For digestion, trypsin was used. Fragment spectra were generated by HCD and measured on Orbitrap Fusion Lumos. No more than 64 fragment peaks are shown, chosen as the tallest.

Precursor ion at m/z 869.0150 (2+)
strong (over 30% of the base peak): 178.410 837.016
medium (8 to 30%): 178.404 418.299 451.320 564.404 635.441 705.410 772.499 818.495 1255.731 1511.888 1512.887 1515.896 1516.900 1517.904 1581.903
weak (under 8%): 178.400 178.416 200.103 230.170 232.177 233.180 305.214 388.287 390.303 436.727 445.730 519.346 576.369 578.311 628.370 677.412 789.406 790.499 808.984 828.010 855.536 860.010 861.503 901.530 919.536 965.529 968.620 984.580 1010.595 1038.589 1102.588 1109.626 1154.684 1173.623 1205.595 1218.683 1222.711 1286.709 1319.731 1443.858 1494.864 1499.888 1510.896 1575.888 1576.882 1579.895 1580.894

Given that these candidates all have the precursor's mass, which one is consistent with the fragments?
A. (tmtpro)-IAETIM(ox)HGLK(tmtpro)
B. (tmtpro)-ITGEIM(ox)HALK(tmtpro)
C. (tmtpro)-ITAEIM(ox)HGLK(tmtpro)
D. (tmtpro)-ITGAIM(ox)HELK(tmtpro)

B ((tmtpro)-ITGEIM(ox)HALK(tmtpro)).

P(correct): 99%
Assignments: 305.21 is whole tag | 390.30 is a1 | 418.30 is b1 | 451.32 is y1 | 519.35 is b2 | 564.40 is y2 | 576.37 is b3 | 578.31 is b8-H2O²⁺ | 635.44 is y3 | 677.41 is a4 | 705.41 is b4 | 772.50 is y4 | 790.50 is a5 | 818.50 is b5 | 837.02 is parent-CH4SO²⁺ | 855.54 is y5-CH4SO | 860.01 is parent-H2O²⁺ | 901.53 is b6-CH4SO | 919.54 is y5 | 965.53 is b6 | 968.62 is y6-CH4SO | 1038.59 is b7-CH4SO | 1102.59 is b7 | 1109.63 is b8-CH4SO | 1154.68 is y8-CH4SO | 1173.62 is b8 | 1218.68 is y8 | 1222.71 is b9-CH4SO | 1255.73 is y9-CH4SO | 1286.71 is b9 | 1319.73 is y9